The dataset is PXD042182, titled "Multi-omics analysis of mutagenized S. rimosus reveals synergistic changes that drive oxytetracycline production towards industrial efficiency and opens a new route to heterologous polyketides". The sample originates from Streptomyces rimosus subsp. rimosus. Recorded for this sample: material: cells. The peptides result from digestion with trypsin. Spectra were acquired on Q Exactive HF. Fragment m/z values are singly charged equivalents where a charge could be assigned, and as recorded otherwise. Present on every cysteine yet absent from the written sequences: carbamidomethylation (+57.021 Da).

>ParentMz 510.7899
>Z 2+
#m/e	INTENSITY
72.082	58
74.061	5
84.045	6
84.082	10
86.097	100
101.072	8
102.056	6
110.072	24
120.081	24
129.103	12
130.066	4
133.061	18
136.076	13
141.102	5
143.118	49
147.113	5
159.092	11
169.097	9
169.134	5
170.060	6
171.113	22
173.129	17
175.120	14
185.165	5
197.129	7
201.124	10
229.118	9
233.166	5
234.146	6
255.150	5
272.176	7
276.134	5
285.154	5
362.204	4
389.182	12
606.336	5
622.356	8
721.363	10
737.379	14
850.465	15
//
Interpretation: AVLDIFQSK
Probability: 0.99
Not ruled out: none in contention
Mods: none
Formula: C47H77N11O14
Calculated mass: 1019.5651 Da
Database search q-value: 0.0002
From protein: Nucleotide-binding protein SRIMR7_22155 (SRIMR7_22155, A0ABY3Z4V3)
Residues: 60-68
Taxon: Streptomyces rimosus
Fragment ions: 72.082 -> immonium V | 84.045 -> immonium Q-NH3 | 84.082 -> immonium K-NH3 | 86.097 -> immonium L/I | 101.072 -> immonium Q | 120.081 -> immonium F | 129.103 -> y1-H2O | 143.118 -> a2 | 147.113 -> y1 | 171.113 -> b2 | 201.124 -> LD-CO internal | 229.118 -> LD internal | 234.146 -> y2 | 276.134 -> FQ internal | 362.204 -> y3 | 622.356 -> y5 | 737.379 -> y6 | 850.465 -> y7